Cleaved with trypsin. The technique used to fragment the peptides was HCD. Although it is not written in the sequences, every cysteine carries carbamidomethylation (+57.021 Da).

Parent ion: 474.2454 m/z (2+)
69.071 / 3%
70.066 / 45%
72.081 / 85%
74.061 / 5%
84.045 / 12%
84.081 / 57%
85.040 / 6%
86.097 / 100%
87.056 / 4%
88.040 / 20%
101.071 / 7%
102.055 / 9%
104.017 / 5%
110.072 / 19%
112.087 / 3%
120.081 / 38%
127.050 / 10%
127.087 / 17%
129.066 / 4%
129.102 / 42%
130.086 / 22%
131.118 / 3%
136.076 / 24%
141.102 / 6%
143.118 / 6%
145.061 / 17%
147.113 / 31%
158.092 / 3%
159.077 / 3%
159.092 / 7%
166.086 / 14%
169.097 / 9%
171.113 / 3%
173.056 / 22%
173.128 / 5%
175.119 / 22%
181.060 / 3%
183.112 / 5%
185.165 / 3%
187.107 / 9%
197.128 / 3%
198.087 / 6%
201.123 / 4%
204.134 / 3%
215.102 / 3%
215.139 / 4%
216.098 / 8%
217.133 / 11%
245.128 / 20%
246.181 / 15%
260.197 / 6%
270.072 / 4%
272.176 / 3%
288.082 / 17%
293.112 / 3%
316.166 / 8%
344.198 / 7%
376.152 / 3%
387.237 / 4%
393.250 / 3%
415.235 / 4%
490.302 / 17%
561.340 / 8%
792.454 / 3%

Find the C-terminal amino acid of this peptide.
K, lysine.

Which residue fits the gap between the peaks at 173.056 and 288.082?
The gap amounts to 115.026; the matching residue is aspartate (D) at residue mass 115.027.

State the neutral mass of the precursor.
Neutral mass: 946.476 Da; formula: (m/z − 1.00728) × 2.

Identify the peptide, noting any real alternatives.
  DGDVAPFVK (0.99)

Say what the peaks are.
- Imm-V, 72.081
- Imm-K-NH3, 84.081
- Imm-P, 70.066
- y1-H2O, 129.102
- Imm-F, 120.081
- y1, 147.113
- b2, 173.056
- y1-NH3, 130.086
- a1, 88.040
- b3, 288.082
- y4, 490.302
- a2, 145.061
- y2, 246.181
- int APF, 316.166
- y5, 561.340
- int PFV, 344.198
- b3-H2O, 270.072
- int VAPF, 415.235
- y3, 393.250

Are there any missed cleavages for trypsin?
None were missed.

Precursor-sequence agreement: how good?
Calc. m/z 474.2453, error +0.3 ppm.

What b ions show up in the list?
b2 and b3.

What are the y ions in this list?
y1, y2, y3, y4 and y5.